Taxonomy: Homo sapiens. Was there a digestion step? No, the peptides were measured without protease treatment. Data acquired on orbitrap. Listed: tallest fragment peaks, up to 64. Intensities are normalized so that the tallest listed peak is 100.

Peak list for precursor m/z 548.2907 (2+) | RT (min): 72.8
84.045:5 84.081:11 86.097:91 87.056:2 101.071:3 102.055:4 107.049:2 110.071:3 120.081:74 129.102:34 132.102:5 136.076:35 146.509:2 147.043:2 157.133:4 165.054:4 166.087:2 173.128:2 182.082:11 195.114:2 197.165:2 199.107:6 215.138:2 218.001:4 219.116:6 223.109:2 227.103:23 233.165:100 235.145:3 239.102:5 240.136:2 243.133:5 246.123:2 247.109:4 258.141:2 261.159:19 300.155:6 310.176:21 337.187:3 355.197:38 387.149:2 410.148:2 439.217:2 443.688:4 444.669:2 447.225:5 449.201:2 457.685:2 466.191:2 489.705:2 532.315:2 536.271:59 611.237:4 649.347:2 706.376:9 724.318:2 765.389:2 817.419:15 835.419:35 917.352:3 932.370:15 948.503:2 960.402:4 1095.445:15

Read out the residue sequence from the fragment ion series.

Neutral mass 1094.567 Da (precursor m/z 548.2907, 2+).

y series (read from the C-terminus; start 19.018, water plus a proton):
y1 182.082: +163.064 = Y
y2 310.176: +128.094 = K
y3 439.217: +129.041 = E
y4 536.271: +97.054 = P
y6 706.376: +170.105 = a gap (could be A + V, or G + L/I, in either order)
y7 835.419: +129.043 = E
y8 948.503: +113.084 = L/I
Subtract the last y ion from the whole peptide (MH+): 147.07 = F

Take a proton (1.007) as the start and read the b series from the N-terminus:
b2 261.159: +260.152 = a gap (could be F + L/I, in either order)
b(n) 447.225: +186.066 = a gap (could be W, or A + D, or E + G, in either order)

Given the precursor mass, the b ion at 447.225 and the y ion at 706.376 break bonds that are 57.02 apart: G
Given the precursor mass, the b ion at 447.225 and the y ion at 536.271 break bonds that are 113.09 apart: L/I

matched_peptide = FIEGLPEKY; calculated_mass = 1094.565 Da. The masses do not tell L from I, so that choice is not read from the ladders.

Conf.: confident
Assignments: {"182.082": "y1", "310.176": "y2", "439.217": "y3", "536.271": "y4", "706.376": "y6", "835.419": "y7", "948.503": "y8", "261.159": "b2", "447.225": "b4", "233.165": "a2", "199.107": "int(PE-CO)", "215.138": "int(IE-CO)", "227.103": "int(PE)", "243.133": "int(IE)", "300.155": "int(IEG)", "337.187": "int(PEK-H2O)", "355.197": "int(PEK)", "84.045": "Imm-E-H2O", "84.081": "Imm-K-NH3", "86.097": "Imm-L/I", "102.055": "Imm-E", "120.081": "Imm-F", "136.076": "Imm-Y"}